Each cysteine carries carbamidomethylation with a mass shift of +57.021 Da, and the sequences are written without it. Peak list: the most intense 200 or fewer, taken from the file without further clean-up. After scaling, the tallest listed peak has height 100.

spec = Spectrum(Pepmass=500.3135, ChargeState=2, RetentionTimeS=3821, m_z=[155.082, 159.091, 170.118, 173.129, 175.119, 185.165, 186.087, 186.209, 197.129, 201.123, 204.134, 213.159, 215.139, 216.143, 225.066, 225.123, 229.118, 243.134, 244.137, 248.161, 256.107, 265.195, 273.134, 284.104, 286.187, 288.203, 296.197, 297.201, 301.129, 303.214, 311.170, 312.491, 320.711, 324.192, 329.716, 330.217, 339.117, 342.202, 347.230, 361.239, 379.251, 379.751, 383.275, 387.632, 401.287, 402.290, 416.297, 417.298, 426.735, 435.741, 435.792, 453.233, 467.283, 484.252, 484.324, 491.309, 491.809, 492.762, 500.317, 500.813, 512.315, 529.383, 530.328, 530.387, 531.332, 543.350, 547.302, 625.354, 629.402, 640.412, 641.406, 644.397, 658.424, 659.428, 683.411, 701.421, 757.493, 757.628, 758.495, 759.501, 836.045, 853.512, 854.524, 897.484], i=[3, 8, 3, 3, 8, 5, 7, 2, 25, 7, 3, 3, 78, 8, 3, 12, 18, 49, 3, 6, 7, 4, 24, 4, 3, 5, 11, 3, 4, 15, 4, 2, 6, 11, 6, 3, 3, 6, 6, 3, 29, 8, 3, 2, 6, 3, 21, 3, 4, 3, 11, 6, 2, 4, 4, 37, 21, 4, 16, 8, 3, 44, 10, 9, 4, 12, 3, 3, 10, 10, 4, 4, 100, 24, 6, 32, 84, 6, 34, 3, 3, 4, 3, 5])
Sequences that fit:
#1 ELVELIRK [near certain, 99%]
Theoretical neutral mass: 998.6124 Da | Precursor mass error: +0.0 ppm | Explained intensity: 71% | Cleavages seen: 7 of 7 | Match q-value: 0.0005 | Measured neutral mass: 998.612 Da | Order taken from the database: none
Ion assignments: y5 at 658.424, y6 at 757.493, a2 at 215.139, b2 at 243.134, y4 at 529.383, parent-H2O++ at 491.309, y6 M+1 at 758.495, y6++ at 379.251, y5 M+1 at 659.428, y3 at 416.297, parent-H2O++ M+1 at 491.809, int(VE) at 229.118, parent++ at 500.317, y2 at 303.214, b2-H2O at 225.123, b3-H2O at 324.192, y7++ at 435.792, y5-H2O at 640.412, y4 M+1 at 530.387, y6++ M+1 at 379.751, a2 M+1 at 216.143, int(VE-CO) at 201.123, y5-H2O++ at 320.711, b4-H2O at 453.233, b3 at 342.202, y5++ at 329.716, int(LV-CO) at 185.165, y4++ at 265.195, b7 at 853.512, y6 M+2 at 759.501, y3 M+1 at 417.298, y2-NH3 at 286.187, int(LV) at 213.159, int(LIR) at 383.275, b2 M+1 at 244.137, y5++ M+1 at 330.217
Further peaks fit a co-eluting peptide: NWGTPVVTK/2 at m/z 501.27, with y2 at 248.161, b2 at 301.129, y3 at 347.230, y5 at 543.350, y6 at 644.397, y7 at 701.421

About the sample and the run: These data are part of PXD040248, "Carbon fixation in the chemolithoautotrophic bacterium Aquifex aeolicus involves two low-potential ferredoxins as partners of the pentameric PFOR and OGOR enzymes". The sample is from Aquifex aeolicus. Conditions of this sample: strain: VF5; material: cells; medium: SME mineral medium with H2/CO2 and thiosulfate; time: late exponential phase; extract: soluble fraction. Digestion: trypsin. The peptide ions were fragmented by HCD; the mass spectrometer was Q Exactive.